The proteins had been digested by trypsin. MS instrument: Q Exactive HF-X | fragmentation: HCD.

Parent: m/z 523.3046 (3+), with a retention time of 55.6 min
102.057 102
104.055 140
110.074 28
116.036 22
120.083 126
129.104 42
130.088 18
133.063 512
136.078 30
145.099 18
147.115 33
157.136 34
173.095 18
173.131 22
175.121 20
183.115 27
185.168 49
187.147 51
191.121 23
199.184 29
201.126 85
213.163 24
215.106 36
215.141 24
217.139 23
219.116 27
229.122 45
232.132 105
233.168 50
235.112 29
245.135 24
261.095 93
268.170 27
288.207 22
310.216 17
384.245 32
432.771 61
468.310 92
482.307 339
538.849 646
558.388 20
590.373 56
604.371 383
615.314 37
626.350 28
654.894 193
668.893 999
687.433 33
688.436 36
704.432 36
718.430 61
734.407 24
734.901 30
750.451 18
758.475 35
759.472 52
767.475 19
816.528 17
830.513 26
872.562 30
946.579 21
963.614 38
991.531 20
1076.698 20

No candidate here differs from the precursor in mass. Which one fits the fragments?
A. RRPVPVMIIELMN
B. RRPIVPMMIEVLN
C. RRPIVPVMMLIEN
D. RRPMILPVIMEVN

D = RRPMILPVIMEVN.

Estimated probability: 99%
Peak labels:
  102.057 imm. E
  104.055 imm. M
  116.036 y1-NH3
  133.063 y1
  185.168 int(VI-CO)
  201.126 int(EV-CO)
  213.163 int(VI)
  215.106 y2-NH3
  217.139 int(MI-CO)
  229.122 int(EV)
  232.132 y2
  245.135 int(MI)
  261.095 int(ME)
  310.216 int(LPV)
  384.245 b6(2+)
  432.771 b7(2+)
  482.307 b8(2+)
  538.849 b9(2+)
  604.371 b10(2+)
  668.893 b11(2+)
  718.430 b12(2+)
  750.451 b6-NH3
  767.475 b6
  946.579 b8-NH3
  963.614 b8
  1076.698 b9